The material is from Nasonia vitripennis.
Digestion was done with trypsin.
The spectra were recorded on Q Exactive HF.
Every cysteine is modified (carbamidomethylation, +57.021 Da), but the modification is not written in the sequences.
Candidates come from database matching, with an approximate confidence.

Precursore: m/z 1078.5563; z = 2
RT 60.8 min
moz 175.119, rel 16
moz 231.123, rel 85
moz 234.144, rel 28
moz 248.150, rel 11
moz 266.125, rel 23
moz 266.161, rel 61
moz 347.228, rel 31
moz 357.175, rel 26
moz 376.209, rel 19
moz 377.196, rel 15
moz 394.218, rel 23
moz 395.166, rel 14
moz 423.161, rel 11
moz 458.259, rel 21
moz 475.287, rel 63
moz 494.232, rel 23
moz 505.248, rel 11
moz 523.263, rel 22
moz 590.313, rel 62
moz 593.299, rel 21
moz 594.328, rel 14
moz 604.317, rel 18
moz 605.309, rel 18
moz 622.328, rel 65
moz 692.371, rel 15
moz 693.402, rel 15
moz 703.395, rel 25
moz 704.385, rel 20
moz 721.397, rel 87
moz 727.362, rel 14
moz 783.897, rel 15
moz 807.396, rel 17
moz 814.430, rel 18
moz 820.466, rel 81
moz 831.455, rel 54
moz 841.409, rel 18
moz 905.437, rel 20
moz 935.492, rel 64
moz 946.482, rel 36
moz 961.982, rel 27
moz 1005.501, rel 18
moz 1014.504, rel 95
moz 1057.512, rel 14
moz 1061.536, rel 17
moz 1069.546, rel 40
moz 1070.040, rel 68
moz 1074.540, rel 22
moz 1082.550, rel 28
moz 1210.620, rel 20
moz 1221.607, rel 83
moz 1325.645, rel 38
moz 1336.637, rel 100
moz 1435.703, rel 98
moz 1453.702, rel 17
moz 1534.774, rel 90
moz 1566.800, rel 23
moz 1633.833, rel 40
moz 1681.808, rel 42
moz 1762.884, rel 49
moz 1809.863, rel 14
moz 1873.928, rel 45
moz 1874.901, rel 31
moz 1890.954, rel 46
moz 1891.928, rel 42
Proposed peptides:
1) KHQEVVVDFQDQIDQLSK [confident]
Calculated monoisotopic mass: 2155.0909 Da
Precursor error: +3.3 ppm
Intensity explained: 87%
Organism: Nasonia vitripennis
Precursor neutral mass: 2155.098 Da
Stretches of unproven order: none
Identified fragments:
m/z 234.144: y2
m/z 248.150: b2-H2O
m/z 266.125: internal HQ
m/z 266.161: b2
m/z 347.228: y3
m/z 357.175: internal QEV
m/z 376.209: b3-H2O
m/z 377.196: b3-NH3
m/z 394.218: b3
m/z 395.166: internal HQE
m/z 458.259: y4-NH3
m/z 475.287: y4
m/z 494.232: internal HQEV
m/z 505.248: b4-H2O
m/z 523.263: b4
m/z 590.313: y5
m/z 604.317: b5-H2O
m/z 605.309: b5-NH3
m/z 622.328: b5
m/z 693.402: a6
m/z 703.395: y6
m/z 721.397: b6
m/z 727.362: b12^2
m/z 783.897: b13^2
m/z 814.430: y7-NH3
m/z 820.466: b7
m/z 831.455: y7
m/z 841.409: b14^2
m/z 905.437: b15^2
m/z 935.492: b8
m/z 946.482: y8
m/z 961.982: b16^2
m/z 1005.501: b17^2
m/z 1014.504: y17^2
m/z 1057.512: y9-NH3
m/z 1069.546: parent-H2O^2
m/z 1070.040: parent-NH3^2
m/z 1074.540: y9
m/z 1082.550: b9
m/z 1210.620: b10
m/z 1221.607: y10
m/z 1325.645: b11
m/z 1336.637: y11
m/z 1435.703: y12
m/z 1453.702: b12
m/z 1534.774: y13
m/z 1566.800: b13
m/z 1633.833: y14
m/z 1681.808: b14
m/z 1762.884: y15
m/z 1809.863: b15
m/z 1873.928: y16-NH3
m/z 1890.954: y16